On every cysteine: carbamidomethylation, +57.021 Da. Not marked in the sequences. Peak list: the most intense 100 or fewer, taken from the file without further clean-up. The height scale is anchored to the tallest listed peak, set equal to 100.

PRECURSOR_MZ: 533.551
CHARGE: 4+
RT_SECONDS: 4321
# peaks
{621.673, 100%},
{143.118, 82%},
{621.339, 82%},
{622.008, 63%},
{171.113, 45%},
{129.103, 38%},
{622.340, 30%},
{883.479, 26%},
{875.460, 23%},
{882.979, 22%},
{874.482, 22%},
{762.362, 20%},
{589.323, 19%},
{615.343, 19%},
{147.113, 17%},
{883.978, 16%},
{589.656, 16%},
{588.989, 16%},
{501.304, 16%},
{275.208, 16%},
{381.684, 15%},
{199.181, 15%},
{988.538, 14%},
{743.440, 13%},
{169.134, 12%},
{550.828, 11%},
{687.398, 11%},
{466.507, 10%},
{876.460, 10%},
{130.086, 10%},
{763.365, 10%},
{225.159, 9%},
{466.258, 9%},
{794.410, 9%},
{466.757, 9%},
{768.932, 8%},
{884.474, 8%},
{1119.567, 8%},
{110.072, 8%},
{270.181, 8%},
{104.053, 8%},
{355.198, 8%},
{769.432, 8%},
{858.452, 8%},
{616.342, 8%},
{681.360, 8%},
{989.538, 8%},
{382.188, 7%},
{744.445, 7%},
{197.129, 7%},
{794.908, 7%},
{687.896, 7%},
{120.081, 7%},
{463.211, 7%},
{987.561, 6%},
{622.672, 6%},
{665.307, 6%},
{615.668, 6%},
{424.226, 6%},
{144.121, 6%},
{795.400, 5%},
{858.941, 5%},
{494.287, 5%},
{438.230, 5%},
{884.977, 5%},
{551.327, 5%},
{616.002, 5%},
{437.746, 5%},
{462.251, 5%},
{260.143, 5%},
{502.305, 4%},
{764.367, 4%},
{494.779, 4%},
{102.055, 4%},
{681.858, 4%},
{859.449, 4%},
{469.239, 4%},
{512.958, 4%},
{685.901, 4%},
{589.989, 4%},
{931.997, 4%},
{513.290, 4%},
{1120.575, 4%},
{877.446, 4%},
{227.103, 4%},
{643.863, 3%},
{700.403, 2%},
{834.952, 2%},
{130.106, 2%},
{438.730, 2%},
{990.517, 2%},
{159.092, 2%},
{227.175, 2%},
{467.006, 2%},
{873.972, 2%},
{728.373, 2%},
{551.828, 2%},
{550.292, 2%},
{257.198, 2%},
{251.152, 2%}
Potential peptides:
1) GLVPPMHLADILMKNPEKK (0.99)
Modified residues: none
Molecular formula: C96H163N25O25S2
Intensity explained: 77%
Bond coverage: 14 of 18
Protein's organism: Homo sapiens
Precursor neutral mass: 2130.175 Da
Stretches of unproven order: G1-L2, P5-M6, A9-D10, P16-E17
Fragment ions: 102.055 [imm(E)], 104.053 [imm(M)], 110.072 [imm(H)], 129.103 [y1-H2O], 130.086 [y1-NH3], 130.106 [y1-H2O M+1], 143.118 [a2], 144.121 [a2 M+1], 147.113 [y1], 169.134 [internal VP-CO], 171.113 [b2], 197.129 [internal VP], 199.181 [internal IL-CO], 227.103 [internal PE], 227.175 [internal IL], 251.152 [y4++], 257.198 [y2-H2O], 260.143 [internal MK], 270.181 [b3], 275.208 [y2], 355.198 [internal PEK], 437.746 [y7++], 463.211 [internal PPMH], 466.258 [y16++++], 466.507 [y16++++ M+1], 466.757 [y16++++ M+2], 467.006 [y16++++ M+3], 469.239 [internal KNPE], 494.287 [y8++], 501.304 [y4], 502.305 [y4 M+1], 512.958 [y13+++], 513.290 [y13+++ M+1], 550.828 [y9++], 551.327 [y9++ M+1], 551.828 [y9++ M+2], 588.989 [y15+++], 589.323 [y15+++ M+1], 589.656 [y15+++ M+2], 589.989 [y15+++ M+3], 615.343 [y5], 616.342 [y5 M+1], 621.339 [y16+++], 621.673 [y16+++ M+1], 622.008 [y16+++ M+2], 622.340 [y16+++ M+3], 643.863 [y11++], 665.307 [internal PMHLAD], 700.403 [y12++], 743.440 [y6], 744.445 [y6 M+1], 768.932 [y13++], 769.432 [y13++ M+1], 873.972 [y15-H2O++], 874.482 [y7], 882.979 [y15++], 883.479 [y15++ M+1], 883.978 [y15++ M+2], 884.474 [y15++ M+3], 987.561 [y8]

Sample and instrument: The sample material stems from Homo sapiens. Recorded for this sample: extract: whole proteome; method: triplex SILAC (light/medium/heavy), basic reversed-phase fractionation, Q Exactive; silac mix: light DMSO, medium lenalidomide 1 uM, heavy lenalidomide 10 uM; fraction: 09. The protease used was trypsin. Fragmentation by HCD.